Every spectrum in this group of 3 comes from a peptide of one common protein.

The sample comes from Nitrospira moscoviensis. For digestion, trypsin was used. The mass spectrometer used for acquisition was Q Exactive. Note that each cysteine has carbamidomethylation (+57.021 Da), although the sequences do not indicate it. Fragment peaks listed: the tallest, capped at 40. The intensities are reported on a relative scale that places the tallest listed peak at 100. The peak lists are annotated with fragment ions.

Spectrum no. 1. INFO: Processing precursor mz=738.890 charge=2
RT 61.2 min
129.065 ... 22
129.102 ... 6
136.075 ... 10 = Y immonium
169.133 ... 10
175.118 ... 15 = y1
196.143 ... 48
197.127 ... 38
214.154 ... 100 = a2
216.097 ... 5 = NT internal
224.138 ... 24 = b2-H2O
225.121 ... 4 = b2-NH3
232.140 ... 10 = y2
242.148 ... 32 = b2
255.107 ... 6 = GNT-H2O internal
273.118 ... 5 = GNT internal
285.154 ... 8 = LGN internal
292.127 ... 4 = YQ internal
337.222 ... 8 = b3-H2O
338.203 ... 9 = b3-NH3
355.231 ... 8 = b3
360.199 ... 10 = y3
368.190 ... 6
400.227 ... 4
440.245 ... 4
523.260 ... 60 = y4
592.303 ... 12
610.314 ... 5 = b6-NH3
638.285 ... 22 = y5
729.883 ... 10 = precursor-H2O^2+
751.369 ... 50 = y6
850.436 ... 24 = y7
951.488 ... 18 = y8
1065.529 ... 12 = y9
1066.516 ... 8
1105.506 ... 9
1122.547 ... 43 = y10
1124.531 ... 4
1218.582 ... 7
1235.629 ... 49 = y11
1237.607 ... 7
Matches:
1. QILGNTVLDYQGR	0.99

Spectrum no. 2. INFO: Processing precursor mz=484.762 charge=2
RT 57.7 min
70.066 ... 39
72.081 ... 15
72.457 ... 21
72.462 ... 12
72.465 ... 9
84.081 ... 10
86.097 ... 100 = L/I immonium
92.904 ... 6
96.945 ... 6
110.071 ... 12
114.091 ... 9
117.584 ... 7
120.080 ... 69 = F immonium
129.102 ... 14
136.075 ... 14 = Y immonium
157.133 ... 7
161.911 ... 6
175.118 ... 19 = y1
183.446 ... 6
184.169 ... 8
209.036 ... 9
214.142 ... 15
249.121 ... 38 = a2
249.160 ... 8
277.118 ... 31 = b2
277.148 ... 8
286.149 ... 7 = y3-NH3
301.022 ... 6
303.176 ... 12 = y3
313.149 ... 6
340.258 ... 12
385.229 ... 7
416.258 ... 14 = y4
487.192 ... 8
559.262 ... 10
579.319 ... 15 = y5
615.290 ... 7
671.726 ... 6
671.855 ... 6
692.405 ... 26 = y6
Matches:
1. FELYIAGR	0.99

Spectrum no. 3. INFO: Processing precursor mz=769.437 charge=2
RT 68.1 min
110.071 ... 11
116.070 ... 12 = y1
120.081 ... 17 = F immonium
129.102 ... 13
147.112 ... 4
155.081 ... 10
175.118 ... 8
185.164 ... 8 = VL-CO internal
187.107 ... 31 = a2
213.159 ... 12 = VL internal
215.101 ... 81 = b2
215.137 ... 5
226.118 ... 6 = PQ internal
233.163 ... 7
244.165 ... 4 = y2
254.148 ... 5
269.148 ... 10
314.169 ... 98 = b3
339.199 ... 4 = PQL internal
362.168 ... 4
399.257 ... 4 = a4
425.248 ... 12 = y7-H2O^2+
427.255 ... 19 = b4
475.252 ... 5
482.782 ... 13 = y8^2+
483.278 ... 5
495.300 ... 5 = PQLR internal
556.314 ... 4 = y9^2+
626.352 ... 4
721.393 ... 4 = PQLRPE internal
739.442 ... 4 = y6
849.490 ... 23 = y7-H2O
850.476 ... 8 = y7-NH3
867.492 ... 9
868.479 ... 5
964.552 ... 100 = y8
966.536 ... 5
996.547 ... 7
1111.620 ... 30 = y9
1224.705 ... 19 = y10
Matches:
1. DVVLFPQLRPEKP	0.99

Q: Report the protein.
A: Lysine--tRNA ligase (lysU, A0A0K2GCL3).

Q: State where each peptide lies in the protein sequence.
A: QILGNTVLDYQGR (293-305), FELYIAGR (402-409), DVVLFPQLRPEKP (482-494).

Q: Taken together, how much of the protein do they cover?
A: covered=34; length=494 residues; coverage=7%